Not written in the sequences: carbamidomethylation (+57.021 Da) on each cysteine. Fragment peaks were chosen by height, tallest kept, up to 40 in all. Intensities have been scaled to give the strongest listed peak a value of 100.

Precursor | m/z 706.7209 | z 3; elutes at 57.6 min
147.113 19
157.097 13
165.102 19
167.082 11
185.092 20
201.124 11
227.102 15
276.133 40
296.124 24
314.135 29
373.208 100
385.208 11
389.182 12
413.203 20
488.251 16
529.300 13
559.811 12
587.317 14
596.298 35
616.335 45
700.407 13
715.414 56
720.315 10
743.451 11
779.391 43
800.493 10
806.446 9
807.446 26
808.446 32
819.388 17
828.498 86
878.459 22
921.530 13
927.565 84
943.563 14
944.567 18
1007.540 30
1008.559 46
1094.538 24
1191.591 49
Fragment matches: 147.113 y1 +K, 373.208 y3 +PE, 529.300 y5 +GV, 779.391 y7 +YS, 878.459 y8 +V, 1094.538 y10 +SE, 1191.591 y11 +P, 596.298 y11++, 715.414 b6, 828.498 b7 +L, 927.565 b8 +V, 157.097 GV internal, 167.082 PS-H2O internal, 185.092 PS internal, 227.102 PE internal, 296.124 PSE-H2O internal, 314.135 PSE internal, 389.182 PQY internal, 413.203 VPSE internal, 488.251 PQYV internal, 587.317 PQYVV internal, 700.407 PQYVVL internal
Top candidate: KPQYVVLVPSEVYSGVPEK
ID confidence: confident
Monoisotopic mass: 2117.1409 Da; Precursor error: +0.0 ppm; Explained intensity: 66%; Bonds covered: 9 of 18; Measured neutral mass: 2117.141 Da; Specificity: one end was not made by the enzyme; Order not shown by the fragments: K1-V6, S10-E11, Y13-S14, G15-V16, P17-E18

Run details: Taxon: Mus musculus. Recorded for this sample: genotype: wild type; material: platelet releasate; treatment: thrombin 0.5 U/ml; time: 5 min; sex: male. Protease: trypsin. The instrument was Q Exactive HF, and the fragmentation method was HCD.